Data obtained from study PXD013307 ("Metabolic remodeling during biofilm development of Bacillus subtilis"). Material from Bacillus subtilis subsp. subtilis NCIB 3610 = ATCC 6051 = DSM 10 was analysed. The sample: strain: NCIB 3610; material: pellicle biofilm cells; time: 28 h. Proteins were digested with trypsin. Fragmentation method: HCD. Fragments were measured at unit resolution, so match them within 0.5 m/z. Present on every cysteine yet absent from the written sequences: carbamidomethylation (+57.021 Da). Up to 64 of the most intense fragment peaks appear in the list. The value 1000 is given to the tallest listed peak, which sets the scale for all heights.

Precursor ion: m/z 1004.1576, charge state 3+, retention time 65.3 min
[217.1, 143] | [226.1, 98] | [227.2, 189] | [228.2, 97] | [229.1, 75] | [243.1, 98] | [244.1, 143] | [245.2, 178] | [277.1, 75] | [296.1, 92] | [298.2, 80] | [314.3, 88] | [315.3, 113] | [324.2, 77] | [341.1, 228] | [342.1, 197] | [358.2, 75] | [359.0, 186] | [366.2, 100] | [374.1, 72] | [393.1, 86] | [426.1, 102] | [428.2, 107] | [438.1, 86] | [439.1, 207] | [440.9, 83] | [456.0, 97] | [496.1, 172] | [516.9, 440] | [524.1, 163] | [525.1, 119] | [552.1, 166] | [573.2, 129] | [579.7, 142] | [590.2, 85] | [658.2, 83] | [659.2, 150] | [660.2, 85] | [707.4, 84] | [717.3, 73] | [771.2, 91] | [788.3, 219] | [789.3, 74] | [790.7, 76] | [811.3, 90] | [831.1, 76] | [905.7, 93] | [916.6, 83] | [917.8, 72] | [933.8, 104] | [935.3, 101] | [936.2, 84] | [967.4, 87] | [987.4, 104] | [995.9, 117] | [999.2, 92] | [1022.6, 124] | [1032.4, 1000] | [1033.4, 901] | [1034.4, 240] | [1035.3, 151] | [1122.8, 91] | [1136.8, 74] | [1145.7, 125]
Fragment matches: y4 (496.1); y5 +Y (659.2); y6 +E (788.3); y7 +F (935.3); y8 +P (1032.4); y8^2+ (516.9); b3 +QDD (359.0); b7 (811.3); b2-18 (226.1); b3-18 (341.1); b4-18 (438.1); b4-17 (439.1); b2 or y2-18 (244.1); y5 M+1 (660.2); y6 M+1 (789.3)
Top hit: QDDPILEVEHVGFLDTGIPFEYSFSR, 90%
Modified residues: none; Chemical formula: C138H200N32O44; Monoisotopic mass: 3009.4396 Da; Matched intensity: 35%; Bond coverage: 7 of 25; Precursor neutral mass: 3009.451 Da; Order taken from the database: Q1-D3, P4-E7, V8-I18, S23-R26